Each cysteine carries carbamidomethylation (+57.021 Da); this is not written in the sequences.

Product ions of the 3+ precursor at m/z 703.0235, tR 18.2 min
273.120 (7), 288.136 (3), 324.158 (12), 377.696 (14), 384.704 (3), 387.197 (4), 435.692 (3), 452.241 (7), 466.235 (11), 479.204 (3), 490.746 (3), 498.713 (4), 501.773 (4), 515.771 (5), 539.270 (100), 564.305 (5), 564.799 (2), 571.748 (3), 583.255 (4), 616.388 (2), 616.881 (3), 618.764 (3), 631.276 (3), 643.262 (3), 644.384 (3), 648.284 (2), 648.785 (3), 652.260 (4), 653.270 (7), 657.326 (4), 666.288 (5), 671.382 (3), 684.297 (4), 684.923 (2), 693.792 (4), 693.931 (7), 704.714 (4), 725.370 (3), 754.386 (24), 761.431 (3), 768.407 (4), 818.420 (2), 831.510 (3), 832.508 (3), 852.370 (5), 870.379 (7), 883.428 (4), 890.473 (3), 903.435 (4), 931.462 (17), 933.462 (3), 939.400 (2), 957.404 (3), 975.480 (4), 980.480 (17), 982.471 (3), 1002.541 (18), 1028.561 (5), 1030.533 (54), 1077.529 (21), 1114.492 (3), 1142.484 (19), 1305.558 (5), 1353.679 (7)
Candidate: PSSARPTAYVPPEPGGGVPDR (90%)
Modifications: none | Molecular formula: C92H143N27O30 | Calculated mass: 2106.0494 Da | Error: -0.4 ppm | Bonds covered: 8 of 20 | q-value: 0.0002
Annotation: 387.197 (y3), 657.326 (y7), 754.386 (y8), 377.696 (y8++), 883.428 (y9), 980.480 (y10), 490.746 (y10++), 1077.529 (y11), 539.270 (y11++), 768.407 (b8), 384.704 (b8++), 931.462 (b9), 466.235 (b9++), 1030.533 (b10), 515.771 (b10++), 1353.679 (b13), 273.120 (y2-NH3), 1002.541 (a10), 324.158 (internal-PPE)

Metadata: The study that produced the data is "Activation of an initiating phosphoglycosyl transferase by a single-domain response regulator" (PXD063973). The sample was taken from Myxococcus xanthus DK 1622. The protease used was trypsin. The measurements used Orbitrap Exploris 480 as the mass spectrometer and HCD for fragmentation.